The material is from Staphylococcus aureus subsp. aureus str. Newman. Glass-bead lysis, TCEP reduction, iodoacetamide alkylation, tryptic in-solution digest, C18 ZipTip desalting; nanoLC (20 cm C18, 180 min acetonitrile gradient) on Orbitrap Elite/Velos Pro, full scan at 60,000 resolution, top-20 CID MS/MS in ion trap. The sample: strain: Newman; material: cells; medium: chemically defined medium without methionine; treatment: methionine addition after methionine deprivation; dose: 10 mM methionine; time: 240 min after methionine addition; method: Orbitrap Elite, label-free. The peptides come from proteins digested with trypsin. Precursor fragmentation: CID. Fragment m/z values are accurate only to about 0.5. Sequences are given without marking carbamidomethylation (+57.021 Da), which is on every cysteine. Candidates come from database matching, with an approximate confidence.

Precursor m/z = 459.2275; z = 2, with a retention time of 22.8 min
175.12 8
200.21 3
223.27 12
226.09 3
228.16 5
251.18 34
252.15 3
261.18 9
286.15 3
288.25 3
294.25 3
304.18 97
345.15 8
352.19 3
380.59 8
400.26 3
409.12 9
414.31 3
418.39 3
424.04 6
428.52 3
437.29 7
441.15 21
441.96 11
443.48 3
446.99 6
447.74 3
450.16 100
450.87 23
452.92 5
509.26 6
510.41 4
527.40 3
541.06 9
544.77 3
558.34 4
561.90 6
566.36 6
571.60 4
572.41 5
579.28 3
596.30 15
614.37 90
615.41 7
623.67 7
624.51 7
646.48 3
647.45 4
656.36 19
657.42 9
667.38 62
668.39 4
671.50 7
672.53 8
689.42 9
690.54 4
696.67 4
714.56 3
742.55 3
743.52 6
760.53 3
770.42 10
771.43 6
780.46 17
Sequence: HLTFDER, 98%
Precursor error: +0.2 ppm
Matched intensity: 61%
Protein: Uridine kinase (udk, A6QHF2)
Protein's organism: Staphylococcus aureus
Observed mass: 916.440 Da
Order not fixed by the main ion series: F4-D5
Fragment matches: y1 (175.12), a2 (223.27), b2 (251.18), y2-H2O (286.15), y2 (304.18), b3 (352.19), p-H2O++ (450.16), y4 (566.36), b5-H2O (596.30), b5 (614.37), b5 iso1 (615.41), y5 (667.38), y5 iso1 (668.39), b6 (743.52), y6 (780.46)